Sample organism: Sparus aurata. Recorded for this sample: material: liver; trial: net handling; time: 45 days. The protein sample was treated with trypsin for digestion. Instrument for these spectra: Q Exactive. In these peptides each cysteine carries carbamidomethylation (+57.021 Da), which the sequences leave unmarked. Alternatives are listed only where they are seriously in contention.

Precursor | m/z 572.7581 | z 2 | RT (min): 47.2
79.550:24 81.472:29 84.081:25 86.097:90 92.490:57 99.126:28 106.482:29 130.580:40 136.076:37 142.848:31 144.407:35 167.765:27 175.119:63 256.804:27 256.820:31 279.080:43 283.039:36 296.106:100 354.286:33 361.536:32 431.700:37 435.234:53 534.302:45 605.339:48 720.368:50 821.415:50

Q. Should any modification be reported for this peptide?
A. No, none.

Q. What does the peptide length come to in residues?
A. Its length is 9 residues.

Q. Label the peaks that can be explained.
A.
175.119: y1 +R
435.234: y3 +PY
534.302: y4 +V
605.339: y5 +A
720.368: y6 +D
821.415: y7 +T
296.106: a2
136.076: imm(Y)

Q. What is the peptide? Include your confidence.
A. CYTDAVPYR
Probability: 99%

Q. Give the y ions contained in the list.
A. y1, y3, y4, y5, y6 and y7.

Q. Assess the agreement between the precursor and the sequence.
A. The mass error is -0.2 ppm, as the calculated m/z is 572.7582.

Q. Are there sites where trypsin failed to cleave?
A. None present.

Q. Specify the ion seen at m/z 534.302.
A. That's y4 at m/z 534.302, in other words the last 4 residues (VPYR), charge 1+.